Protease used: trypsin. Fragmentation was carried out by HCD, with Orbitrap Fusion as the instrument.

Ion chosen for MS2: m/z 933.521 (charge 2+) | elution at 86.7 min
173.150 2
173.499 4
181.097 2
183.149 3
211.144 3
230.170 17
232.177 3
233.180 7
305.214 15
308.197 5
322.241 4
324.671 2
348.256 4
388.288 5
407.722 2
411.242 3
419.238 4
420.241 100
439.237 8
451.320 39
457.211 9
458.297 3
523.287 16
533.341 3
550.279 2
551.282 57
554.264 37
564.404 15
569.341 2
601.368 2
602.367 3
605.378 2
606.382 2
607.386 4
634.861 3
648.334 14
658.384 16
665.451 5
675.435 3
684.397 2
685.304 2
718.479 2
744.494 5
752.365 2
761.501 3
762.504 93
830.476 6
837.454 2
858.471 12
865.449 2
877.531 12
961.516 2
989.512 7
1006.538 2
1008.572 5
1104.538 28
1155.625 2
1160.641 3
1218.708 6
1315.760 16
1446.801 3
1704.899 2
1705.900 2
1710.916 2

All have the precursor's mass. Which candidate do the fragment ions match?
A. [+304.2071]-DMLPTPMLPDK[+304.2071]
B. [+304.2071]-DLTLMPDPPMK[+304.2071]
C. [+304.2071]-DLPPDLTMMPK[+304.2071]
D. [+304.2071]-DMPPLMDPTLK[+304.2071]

Candidate D, [+304.2071]-DMPPLMDPTLK[+304.2071].

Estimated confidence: firm, 99%
Peaks accounted for: 451.320 (y1), 564.404 (y2), 665.451 (y3), 762.504 (y4), 877.531 (y5), 1008.572 (y6), 1218.708 (y8), 1315.760 (y9), 658.384 (y9++), 1446.801 (y10), 420.241 (b1), 551.282 (b2), 648.334 (b3), 858.471 (b5), 989.512 (b6), 1104.538 (b7), 744.494 (y4-H2O), 523.287 (a2), 830.476 (a5), 961.516 (a6), 183.149 (internal-PL-CO), 211.144 (internal-PL), 308.197 (internal-PPL), 439.237 (internal-MPPL), 457.211 (internal-PLMD), 554.264 (internal-PPLMD), 305.214 (whole tag)